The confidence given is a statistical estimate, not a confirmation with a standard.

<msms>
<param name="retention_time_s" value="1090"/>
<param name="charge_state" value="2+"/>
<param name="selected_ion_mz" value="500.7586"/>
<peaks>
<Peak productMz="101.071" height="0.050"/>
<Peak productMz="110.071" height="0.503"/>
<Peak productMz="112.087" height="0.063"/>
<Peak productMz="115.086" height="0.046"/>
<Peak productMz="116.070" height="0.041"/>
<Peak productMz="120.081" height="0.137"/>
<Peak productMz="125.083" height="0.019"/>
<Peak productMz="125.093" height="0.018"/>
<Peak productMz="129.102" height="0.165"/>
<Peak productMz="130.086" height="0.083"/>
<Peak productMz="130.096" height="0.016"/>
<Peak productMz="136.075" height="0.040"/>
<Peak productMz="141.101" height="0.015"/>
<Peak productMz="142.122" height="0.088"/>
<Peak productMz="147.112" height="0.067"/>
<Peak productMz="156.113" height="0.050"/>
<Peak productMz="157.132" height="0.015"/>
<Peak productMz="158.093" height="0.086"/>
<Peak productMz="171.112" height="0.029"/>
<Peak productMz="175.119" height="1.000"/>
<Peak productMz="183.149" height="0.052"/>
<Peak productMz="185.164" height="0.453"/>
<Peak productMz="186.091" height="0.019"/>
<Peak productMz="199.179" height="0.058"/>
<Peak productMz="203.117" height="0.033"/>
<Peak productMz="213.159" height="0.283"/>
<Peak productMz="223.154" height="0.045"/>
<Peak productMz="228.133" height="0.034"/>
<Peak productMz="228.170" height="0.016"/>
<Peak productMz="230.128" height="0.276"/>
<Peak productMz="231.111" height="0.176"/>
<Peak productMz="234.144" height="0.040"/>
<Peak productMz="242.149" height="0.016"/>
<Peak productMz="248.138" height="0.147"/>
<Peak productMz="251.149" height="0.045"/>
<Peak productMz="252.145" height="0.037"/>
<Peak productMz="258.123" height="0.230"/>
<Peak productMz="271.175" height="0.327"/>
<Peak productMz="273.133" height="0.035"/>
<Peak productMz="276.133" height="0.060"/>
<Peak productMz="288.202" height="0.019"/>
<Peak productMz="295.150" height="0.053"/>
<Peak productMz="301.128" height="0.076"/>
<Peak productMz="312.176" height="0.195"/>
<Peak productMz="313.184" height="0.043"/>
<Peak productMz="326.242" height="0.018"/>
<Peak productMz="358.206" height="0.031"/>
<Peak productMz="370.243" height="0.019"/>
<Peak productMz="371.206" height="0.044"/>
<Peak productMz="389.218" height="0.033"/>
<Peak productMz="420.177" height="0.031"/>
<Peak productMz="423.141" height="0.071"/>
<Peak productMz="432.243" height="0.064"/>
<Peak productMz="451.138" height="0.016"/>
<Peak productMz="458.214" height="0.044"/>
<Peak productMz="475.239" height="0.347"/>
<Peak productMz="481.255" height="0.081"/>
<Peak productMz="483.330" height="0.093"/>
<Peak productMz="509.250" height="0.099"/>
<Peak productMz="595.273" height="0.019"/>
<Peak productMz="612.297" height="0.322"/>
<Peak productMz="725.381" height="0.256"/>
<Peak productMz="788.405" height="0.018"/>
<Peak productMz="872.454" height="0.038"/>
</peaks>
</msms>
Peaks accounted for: 101.071 a1 | 110.071 immonium H | 112.087 immonium R-NH3 | 120.081 immonium F | 136.075 immonium Y | 158.093 y1-NH3 | 175.119 y1 | 223.154 int LH-CO | 248.138 a2 | 251.149 int LH | 258.123 b2-H2O | 273.133 int HY-CO | 276.133 b2 | 295.150 y2-NH3 | 301.128 int HY | 312.176 y2 | 371.206 b3-H2O | 389.218 b3 | 458.214 y3-NH3 | 475.239 y3 | 509.250 b4-NH3 | 595.273 y4-NH3 | 612.297 y4 | 725.381 y5 | 872.454 y6
Peptide call: QFLHYHR (confidence 0.99)
PTMs: none
Calculated mass: 999.5039 Da
Precursor mass error: -1.2 ppm

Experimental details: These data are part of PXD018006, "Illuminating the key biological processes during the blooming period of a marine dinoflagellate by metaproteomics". The biological source of the sample is Prorocentrum donghaiense. Cleavage enzyme: trypsin. Acquired on Q Exactive HF with HCD.